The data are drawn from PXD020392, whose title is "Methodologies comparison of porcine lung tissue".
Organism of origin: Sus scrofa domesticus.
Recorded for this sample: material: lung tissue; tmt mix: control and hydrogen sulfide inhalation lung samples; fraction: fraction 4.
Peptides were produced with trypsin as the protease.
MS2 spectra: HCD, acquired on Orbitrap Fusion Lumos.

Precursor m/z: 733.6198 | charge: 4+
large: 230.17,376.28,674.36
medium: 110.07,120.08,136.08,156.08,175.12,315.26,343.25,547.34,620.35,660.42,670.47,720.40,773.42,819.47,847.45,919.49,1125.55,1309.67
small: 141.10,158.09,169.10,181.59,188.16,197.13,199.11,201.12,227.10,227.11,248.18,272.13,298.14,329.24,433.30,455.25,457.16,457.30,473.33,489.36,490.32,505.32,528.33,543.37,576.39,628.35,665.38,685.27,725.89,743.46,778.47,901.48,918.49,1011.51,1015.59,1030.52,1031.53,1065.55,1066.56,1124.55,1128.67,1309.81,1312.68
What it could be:
* [TMT6plex]-IESDVQEPAEPEDDLDIM[Oxidation]LGNK[TMT6plex], 90%
Elemental formula: C119[13C]8H205N27[15N]2O47S
Calculated monoisotopic mass: 2930.4472 Da
Bonds covered: 9 of 21
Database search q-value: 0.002
Labelled peaks: 230.17 [tag ion]; 376.28 [y1]; 674.36 [b4]; 547.34 [y3]; 343.25 [b1]; 660.42 [y4]; 773.42 [b5]; 315.26 [a1]; 685.27 [PEDDLD internal]; 901.48 [b6]; 1031.53 [b7 M+1]; 1030.52 [b7]; 457.16 [PEDD internal]; 298.14 [EPA internal]; 490.32 [y2]; 743.46 [y5-CH4SO]